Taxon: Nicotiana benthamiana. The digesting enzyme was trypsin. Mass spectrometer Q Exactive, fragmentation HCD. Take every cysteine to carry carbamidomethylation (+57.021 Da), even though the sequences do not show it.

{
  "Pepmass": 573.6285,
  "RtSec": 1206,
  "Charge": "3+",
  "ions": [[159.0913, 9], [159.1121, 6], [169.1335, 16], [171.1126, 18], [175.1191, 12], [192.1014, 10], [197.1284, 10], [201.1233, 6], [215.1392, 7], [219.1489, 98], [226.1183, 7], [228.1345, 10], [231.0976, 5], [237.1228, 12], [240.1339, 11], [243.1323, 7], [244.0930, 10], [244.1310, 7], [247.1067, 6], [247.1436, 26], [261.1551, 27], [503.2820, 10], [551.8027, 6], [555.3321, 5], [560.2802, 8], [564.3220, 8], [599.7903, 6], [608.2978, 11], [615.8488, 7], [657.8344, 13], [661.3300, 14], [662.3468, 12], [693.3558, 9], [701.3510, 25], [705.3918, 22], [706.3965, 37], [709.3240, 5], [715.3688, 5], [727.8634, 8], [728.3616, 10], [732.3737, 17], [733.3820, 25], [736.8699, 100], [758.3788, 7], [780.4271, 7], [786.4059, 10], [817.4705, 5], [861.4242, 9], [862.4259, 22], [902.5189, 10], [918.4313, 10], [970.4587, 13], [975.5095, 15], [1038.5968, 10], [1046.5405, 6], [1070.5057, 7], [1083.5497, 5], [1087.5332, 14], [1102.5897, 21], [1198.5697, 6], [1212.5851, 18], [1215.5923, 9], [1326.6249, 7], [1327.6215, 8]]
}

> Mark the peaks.
y2 = 261.16; y4 = 503.28; y9 = 1087.53; y10 = 1215.59; y10 2+ = 608.30; y11 2+ = 657.83; y12 2+ = 701.35; y13 2+ = 736.87; y14 2+ = 786.41; b2 = 247.14; y2-NH3 = 244.13; y9-NH3 = 1070.51; y13-H2O 2+ = 727.86; y13-NH3 2+ = 728.36; b10-H2O = 1083.55; b11-H2O 2+ = 599.79; a2 = 219.15; VA internal = 171.11; LE-CO internal = 215.14; VQ internal = 228.13; LE internal = 243.13; EN internal = 244.09

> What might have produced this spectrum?
* FVASVQSERPDLENK	99%

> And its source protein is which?
Alpha-1,4 glucan phosphorylase (LOC104215145, A0A1U7VA08, Nicotiana sylvestris), residues 413 to 427 (not unique: other genes encoding it, 2).

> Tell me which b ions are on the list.
b2.

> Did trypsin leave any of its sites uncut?
No site was missed.